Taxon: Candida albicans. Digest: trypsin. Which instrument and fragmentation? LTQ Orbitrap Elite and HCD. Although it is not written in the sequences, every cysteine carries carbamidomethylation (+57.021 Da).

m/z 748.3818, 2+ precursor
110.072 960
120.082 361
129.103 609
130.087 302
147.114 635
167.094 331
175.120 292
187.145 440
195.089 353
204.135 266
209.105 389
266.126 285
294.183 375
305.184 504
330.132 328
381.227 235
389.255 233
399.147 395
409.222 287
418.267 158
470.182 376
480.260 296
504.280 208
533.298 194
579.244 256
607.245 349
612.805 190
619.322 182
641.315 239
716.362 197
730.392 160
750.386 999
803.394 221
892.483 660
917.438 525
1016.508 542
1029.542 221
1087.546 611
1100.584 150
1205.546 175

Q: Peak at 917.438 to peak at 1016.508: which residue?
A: The peaks are 99.070 apart, matching valine (V) with residue mass 99.068.

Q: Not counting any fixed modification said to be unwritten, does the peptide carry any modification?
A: No, none to report.

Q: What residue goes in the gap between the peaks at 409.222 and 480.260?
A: The distance between the peaks is 71.038, which fits the residue mass of alanine (A), 71.037.

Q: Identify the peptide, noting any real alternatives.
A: TIGHAVNSPDDTIR (very high)

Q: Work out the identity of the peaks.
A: immonium H (110.072) | y1 (175.120) | a2 (187.145) | int(GHA) (266.126) | a4 (381.227) | y3 (389.255) | b4 (409.222) | b5 (480.260) | y4 (504.280) | y11++ (612.805) | y12++ (641.315) | y6 (716.362) | y7 (803.394) | y8 (917.438) | y9 (1016.508) | y10 (1087.546)

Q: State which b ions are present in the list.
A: b4 and b5.

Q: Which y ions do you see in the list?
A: y1, y3, y4, y6, y7, y8, y9, y10, y11 and y12.

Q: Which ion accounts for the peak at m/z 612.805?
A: The peak at m/z 612.805 belongs to y11++, i.e. the last 11 residues (HAVNSPDDTIR), charge 2+.